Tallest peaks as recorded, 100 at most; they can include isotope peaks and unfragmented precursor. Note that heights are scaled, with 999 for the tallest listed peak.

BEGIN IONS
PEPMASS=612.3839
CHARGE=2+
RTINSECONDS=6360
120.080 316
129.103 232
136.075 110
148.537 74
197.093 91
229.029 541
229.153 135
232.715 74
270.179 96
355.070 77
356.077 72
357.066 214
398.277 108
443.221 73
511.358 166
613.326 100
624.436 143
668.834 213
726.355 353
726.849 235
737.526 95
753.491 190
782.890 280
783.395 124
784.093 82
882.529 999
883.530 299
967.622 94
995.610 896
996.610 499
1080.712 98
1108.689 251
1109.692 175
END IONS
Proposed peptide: KGIVLLEELLP [very high]
Mods: none
Elemental formula: C58H102N12O16
Cleavages seen: 7 of 10
Protein's organism: Homo sapiens
Residues the ladder does not order: K1-V4
Peak annotations: 229.15 = y(2)+; 270.18 = int. GIV; 398.28 = b(4)+; 511.36 = b(5)+; 624.44 = b(6)+; 753.49 = b(7)+; 882.53 = b(8)+; 883.53 = b(8)+ M+1; 995.61 = b(9)+; 996.61 = b(9)+ M+1; 1108.69 = b(10)+; 1109.69 = b(10)+ M+1

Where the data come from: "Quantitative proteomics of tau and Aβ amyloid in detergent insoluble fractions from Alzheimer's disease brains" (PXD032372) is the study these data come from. Sampled organism(s): Homo sapiens. Sample details: material: frontal cortex; clinical group: Alzheimer's disease. Cleavage enzyme: Lys-N. Fragmentation was carried out by HCD, with Orbitrap Eclipse as the instrument.